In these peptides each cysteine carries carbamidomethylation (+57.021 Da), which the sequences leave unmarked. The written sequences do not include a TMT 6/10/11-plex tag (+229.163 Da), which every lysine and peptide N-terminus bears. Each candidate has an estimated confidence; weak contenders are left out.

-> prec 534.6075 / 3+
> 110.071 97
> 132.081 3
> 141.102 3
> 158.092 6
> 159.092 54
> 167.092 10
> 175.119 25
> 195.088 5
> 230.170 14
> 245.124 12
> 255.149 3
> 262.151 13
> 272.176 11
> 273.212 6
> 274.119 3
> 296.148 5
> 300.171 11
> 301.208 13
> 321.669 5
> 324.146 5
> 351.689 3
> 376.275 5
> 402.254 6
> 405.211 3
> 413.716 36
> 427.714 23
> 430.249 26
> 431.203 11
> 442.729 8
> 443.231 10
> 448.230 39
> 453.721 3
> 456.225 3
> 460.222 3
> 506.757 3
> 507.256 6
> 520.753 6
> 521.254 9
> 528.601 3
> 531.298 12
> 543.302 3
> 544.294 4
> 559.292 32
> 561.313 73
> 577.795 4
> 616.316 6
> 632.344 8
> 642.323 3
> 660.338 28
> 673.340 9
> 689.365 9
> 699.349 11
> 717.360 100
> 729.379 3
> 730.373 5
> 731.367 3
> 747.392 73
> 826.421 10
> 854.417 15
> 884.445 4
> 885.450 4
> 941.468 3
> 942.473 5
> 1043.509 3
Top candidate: AEETGHWLWSR with an M+1 precursor
Certainty: high, 90%
Formula: C70[13C]4H106N19[15N]O20
Theoretical neutral mass: 1599.7997 Da
Bonds covered: 10 of 10
Peak labels: 110.071: H immonium, 158.092: y1-NH3+, 159.092: W immonium, 167.092: GH-CO internal, 175.119: y1+, 195.088: GH internal, 230.170: intact tag, 245.124: y2-NH3+, 262.151: y2+, 272.176: WL-CO internal, 273.212: a1+, 274.119: WS internal, 296.148: HW-CO internal, 300.171: WL internal, 301.208: b1+, 324.146: HW internal, 402.254: a2+, 427.714: b6++, 430.249: b2+, 431.203: y3-NH3+, 442.729: y6++, 443.231: y6++ iso1, 448.230: y3+, 520.753: b7++, 521.254: b7++ iso1, 528.601: parent-NH3+++, 531.298: a3+, 543.302: y4-H2O+, 559.292: b3+, 561.313: y4+, 632.344: a4+, 642.323: b4-H2O+, 660.338: b4+, 689.365: a5+, 699.349: b5-H2O+, 717.360: b5+, 729.379: y5-H2O+, 747.392: y5+, 826.421: a6+, 854.417: b6+, 884.445: y6+, 885.450: y6+ iso1, 941.468: y7+, 942.473: y7+ iso1

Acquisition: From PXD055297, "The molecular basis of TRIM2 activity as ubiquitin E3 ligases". Species in the dataset: Homo sapiens and Mus musculus. Protease: trypsin. For these spectra the fragmentation method was HCD.